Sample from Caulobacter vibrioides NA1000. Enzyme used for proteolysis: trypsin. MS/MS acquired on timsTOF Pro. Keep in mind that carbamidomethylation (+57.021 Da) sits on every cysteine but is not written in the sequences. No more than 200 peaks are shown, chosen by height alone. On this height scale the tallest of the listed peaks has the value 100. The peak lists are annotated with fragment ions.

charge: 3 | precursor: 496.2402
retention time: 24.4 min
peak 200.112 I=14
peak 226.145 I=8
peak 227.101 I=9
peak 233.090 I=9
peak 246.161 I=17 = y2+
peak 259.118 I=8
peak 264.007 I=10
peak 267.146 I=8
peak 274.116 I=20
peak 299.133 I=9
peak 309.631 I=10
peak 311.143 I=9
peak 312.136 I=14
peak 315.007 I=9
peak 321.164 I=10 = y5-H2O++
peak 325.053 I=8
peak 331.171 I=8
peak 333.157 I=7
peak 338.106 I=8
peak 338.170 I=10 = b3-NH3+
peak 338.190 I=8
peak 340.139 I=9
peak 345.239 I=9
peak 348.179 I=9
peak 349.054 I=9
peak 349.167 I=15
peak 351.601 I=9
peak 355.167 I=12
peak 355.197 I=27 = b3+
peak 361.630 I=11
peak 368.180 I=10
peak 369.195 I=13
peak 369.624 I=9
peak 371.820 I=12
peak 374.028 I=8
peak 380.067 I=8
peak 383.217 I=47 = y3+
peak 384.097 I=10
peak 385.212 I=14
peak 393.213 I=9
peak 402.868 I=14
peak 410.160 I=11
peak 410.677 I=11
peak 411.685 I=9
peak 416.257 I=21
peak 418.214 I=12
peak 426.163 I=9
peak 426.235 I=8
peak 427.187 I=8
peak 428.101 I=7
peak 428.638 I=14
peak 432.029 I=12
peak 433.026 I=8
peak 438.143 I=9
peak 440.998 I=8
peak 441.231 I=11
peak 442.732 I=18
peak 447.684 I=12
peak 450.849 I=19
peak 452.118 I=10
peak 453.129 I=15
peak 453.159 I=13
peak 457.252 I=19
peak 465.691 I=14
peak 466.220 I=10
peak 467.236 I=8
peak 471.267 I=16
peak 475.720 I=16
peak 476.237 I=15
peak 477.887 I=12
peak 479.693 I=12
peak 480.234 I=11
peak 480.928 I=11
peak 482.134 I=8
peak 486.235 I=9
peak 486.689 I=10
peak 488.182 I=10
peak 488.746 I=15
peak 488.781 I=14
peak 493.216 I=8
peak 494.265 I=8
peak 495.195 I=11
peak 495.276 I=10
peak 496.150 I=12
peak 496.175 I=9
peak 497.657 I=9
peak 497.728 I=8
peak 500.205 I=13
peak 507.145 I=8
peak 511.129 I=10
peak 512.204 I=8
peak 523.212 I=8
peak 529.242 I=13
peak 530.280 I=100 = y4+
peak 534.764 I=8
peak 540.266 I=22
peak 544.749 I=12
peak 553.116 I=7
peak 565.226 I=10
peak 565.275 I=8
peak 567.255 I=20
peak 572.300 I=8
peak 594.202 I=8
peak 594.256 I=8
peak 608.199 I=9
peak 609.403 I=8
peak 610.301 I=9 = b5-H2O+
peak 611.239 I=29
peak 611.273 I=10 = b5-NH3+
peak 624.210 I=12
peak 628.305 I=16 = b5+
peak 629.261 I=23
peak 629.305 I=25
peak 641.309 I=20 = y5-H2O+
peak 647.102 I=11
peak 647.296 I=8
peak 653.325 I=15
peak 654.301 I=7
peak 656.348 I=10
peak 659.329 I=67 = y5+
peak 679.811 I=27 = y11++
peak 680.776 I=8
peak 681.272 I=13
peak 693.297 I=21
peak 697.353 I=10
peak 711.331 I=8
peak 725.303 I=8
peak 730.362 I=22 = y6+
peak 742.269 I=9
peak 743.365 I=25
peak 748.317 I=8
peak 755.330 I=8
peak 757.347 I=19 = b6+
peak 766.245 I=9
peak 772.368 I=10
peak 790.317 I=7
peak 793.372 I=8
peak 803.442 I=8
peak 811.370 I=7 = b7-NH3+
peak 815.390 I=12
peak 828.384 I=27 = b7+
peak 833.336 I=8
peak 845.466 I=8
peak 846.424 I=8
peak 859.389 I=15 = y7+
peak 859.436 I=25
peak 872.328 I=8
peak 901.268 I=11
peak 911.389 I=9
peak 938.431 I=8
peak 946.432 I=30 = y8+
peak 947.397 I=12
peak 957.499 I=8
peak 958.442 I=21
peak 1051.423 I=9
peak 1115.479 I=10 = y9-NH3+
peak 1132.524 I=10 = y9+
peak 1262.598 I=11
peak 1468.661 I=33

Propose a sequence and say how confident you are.
KPEWSEAEFHAR
Confidence: firm

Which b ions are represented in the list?
b3, b5, b6 and b7.

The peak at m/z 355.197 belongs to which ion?
Ion b3+ is the peak at m/z 355.197: the first 3 residues (KPE), charge 1+.

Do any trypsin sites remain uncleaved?
No site was missed.